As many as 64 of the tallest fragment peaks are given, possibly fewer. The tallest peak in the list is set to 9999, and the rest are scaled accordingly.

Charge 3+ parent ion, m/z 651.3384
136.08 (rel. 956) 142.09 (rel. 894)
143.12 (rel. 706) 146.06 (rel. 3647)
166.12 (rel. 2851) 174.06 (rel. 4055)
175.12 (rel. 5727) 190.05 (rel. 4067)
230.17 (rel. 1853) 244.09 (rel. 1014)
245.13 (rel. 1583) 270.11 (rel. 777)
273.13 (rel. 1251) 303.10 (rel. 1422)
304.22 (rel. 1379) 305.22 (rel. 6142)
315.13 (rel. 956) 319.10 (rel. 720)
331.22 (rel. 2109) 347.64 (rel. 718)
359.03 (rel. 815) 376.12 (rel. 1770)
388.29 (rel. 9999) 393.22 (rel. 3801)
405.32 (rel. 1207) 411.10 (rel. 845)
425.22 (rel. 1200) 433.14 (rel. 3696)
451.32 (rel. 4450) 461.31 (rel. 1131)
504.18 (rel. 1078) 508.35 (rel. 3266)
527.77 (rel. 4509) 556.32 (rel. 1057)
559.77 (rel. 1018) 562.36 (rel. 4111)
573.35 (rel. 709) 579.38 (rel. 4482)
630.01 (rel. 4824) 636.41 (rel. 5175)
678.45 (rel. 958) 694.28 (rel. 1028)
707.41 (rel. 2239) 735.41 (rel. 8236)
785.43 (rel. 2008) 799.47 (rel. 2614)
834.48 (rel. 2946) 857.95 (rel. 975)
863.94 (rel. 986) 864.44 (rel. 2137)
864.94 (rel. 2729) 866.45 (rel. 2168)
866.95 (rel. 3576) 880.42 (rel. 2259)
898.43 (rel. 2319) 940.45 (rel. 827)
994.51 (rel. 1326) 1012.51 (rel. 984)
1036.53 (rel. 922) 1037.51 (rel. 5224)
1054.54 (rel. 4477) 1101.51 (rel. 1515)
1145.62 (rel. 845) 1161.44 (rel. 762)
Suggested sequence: (ac)-MEK(tmtpro)VPGDM(ox)EIERR (almost certain)
Calculated monoisotopic mass: 1950.9828 Da; Precursor mass error: +5.4 ppm; Explained intensity: 42%; Cleavages seen: 8 of 12; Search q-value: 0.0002; From protein: Cytoglobin (Cygb, Q9CX80); Protein positions: 1-13; Protein's organism: Mus musculus; Residues whose order the peaks leave open: P5-D7, M8-E9, I10-E11
Fragment annotation:
mz,ion
146.06,a(1)
166.12,y(2)(2+)
174.06,b(1)
175.12,y(1)
270.11,int PGD
303.10,b(2)
305.22,cleaved tag
331.22,y(2)
393.22,y(6)-CH4SO(2+)
425.22,y(6)(2+)
527.77,y(9)-CH4SO(2+)
556.32,y(4)-NH3
559.77,y(9)(2+)
573.35,y(4)
630.01,parent-CH4SO(3+)
707.41,a(3)
735.41,b(3)
785.43,y(6)-CH4SO
834.48,b(4)
1054.54,y(9)-CH4SO
1101.51,y(9)-NH3

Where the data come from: The specimen is from Mus musculus. Tissue fractions separated on short gels, in-gel trypsin digestion, TMT 18-plex labelling, pooling, basic pH RP offline fractionation, then nano C18 RP LC-MS/MS (90 min) on Orbitrap Exploris 480 in data-dependent HCD mode. Sample details: run type: fraction series; material: cerebellum; fraction: 42. Enzyme: trypsin. The instrument was Orbitrap Exploris 480, and the fragmentation method was HCD.